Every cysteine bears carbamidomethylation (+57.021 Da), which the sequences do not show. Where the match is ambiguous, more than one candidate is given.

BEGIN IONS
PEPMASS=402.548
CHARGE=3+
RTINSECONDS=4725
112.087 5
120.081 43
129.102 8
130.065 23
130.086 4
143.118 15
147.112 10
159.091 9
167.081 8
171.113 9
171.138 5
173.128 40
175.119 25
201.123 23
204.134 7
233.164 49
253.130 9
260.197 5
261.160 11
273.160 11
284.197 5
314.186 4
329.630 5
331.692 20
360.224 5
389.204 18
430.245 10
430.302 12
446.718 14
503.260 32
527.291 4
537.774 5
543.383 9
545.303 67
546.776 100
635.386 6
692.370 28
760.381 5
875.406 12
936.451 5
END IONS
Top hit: ISIDDMLSRR 99%
Modifications: none
Theoretical neutral mass: 1204.6234 Da
Explained intensity: 42%
Backbone bonds with an ion: 6 of 9
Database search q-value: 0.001
Order taken from the database: M6-R9
Fragment annotation: 112.09 = immonium R-NH3, 173.13 = a2, 175.12 = y1, 201.12 = b2, 331.69 = y5++, 389.20 = y6++, 446.72 = y7++, 503.26 = y8++, 537.77 = y9-H2O++, 546.78 = y9++, 760.38 = y6-NH3

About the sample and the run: Proteolysis: trypsin. These are HCD spectra acquired on Orbitrap Exploris 480.